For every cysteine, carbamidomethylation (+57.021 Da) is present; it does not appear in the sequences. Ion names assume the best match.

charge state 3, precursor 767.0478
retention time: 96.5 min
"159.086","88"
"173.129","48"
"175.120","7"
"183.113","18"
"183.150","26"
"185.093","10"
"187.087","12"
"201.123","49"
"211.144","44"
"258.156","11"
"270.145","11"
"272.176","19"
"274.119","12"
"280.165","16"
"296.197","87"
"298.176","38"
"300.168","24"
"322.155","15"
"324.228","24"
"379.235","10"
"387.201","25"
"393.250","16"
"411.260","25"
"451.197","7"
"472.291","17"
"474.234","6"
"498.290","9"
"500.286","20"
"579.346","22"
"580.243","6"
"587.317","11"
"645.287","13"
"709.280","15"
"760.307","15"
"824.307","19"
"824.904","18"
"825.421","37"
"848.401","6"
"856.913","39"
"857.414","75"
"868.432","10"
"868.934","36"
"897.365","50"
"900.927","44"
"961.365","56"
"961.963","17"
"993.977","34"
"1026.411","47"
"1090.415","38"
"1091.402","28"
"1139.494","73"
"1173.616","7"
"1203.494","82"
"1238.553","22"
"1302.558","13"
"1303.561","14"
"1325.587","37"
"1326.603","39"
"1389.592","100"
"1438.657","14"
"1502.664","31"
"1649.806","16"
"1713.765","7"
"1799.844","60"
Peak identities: 175.120 [y1], 322.155 [y2], 451.197 [y3], 580.243 [y4], 709.280 [y5], 824.307 [y6], 961.365 [y7], 1090.415 [y8], 1203.494 [y9], 1302.558 [y10], 1389.592 [y11], 1502.664 [y12], 856.913 [y14^2+], 1799.844 [y15], 201.123 [b2], 500.286 [b4], 587.317 [b5], 258.156 [y2-CH4SO], 387.201 [y3-CH4SO], 645.287 [y5-CH4SO], 760.307 [y6-CH4SO], 897.365 [y7-CH4SO], 1026.411 [y8-CH4SO], 1139.494 [y9-CH4SO], 1325.587 [y11-CH4SO], 848.401 [y14-NH3^2+], 183.113 [b2-H2O], 296.197 [b3-H2O], 173.129 [a2], 472.291 [a4], 280.165 [int(SPL-H2O)], 298.176 [int(SPL)], 324.228 [int(PLL)], 411.260 [int(SPLL)], 474.234 [int(SLWS)], 857.414 [y14^2+ isotope], 1303.561 [y10 isotope]
First choice: LSLWSPLLSVLEHDEEEM[Oxidation]R (firm, 99%)
Mods: oxidation on M18
Formula: C101H159N25O34S
Monoisotopic mass: 2298.1202 Da
Error: +0.6 ppm
Share of listed intensity explained: 66%
From protein: Nucleotide exchange factor Fes1 domain-containing protein (SMACR_04417, A0A8S8ZNA8)
Observed mass: 2298.122 Da
Order taken from the database: L1-S2, L3-W4, P6-L7

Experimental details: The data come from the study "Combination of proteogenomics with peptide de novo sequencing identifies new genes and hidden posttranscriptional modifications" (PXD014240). Sample: Sordaria macrospora. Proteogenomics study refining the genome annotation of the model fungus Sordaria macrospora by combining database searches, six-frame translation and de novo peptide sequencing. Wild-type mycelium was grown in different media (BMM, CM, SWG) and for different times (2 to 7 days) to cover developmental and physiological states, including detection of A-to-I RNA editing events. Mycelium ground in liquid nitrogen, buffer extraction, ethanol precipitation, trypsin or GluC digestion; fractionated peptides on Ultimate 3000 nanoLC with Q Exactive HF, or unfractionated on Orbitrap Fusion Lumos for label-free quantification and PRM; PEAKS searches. The sample: strain: R19027 (wild type); genotype: wild type; genome: PRJNA391581; material: mycelium; time: 7 days; medium: BMM liquid medium; method: trypsin digestion, pH 8. enzyme=trypsin.